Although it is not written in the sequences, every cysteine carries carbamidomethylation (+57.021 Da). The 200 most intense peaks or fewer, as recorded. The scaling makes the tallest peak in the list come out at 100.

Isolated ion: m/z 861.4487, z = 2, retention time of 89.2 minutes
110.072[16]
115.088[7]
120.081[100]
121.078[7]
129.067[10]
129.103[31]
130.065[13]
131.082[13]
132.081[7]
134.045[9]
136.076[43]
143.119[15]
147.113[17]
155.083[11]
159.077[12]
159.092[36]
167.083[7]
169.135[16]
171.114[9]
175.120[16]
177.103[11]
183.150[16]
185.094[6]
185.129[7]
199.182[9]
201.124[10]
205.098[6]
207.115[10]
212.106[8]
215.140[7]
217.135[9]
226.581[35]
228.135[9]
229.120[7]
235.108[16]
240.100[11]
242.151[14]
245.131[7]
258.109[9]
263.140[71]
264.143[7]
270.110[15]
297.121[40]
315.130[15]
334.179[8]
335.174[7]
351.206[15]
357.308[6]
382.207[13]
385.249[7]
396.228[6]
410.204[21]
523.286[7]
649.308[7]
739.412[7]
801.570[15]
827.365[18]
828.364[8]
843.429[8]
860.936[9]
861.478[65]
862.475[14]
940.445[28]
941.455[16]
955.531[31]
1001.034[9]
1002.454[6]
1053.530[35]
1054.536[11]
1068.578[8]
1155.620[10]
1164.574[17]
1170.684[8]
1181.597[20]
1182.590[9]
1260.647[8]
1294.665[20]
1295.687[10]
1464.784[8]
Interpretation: EQGLLQILTEMDGFK
Confidence: 99%
Monoisotopic mass: 1720.8706 Da | Share of listed intensity explained: 37% | Bond coverage: 9 of 14 | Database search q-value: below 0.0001 | Observed mass: 1720.883 Da | Order not shown by the fragments: E1-Q2, T9-D12, G13-F14
Fragment assignments:
y1 +K: 147.113
y3 +GF: 351.206
y7: 827.365
y8 +L: 940.445
y9 +I: 1053.530
y10 +Q: 1181.597
y11 +L: 1294.665
y13 +GL: 1464.784
b2 +EQ: 258.109
b3 +G: 315.130
y1-H2O: 129.103
y3-NH3: 334.179
y10-NH3: 1164.574
b2-H2O: 240.100
b3-H2O: 297.121
b4-H2O: 410.204
b5-H2O: 523.286
immonium F: 120.081
y7 13C: 828.364
y8 13C: 941.455
y9 13C: 1054.536

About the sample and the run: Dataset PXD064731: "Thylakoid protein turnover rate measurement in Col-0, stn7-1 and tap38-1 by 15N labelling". The biological material was derived from Arabidopsis thaliana. The study asks how state transitions affect thylakoid protein turnover in Arabidopsis. In vivo 15N labelling was used to measure turnover rates in wild type Col-0 and in stn7-1 and tap38-1 knockout mutants, which are locked in State I and State II respectively. Only two wild-type runs, at labelling time points T0 and T1, are present here. The sample: strain: Col-0; genotype: wild type; treatment: 15N metabolic labelling. The peptides come from proteins digested with trypsin. Instrument used: Orbitrap Exploris 240. Fragmentation used: HCD.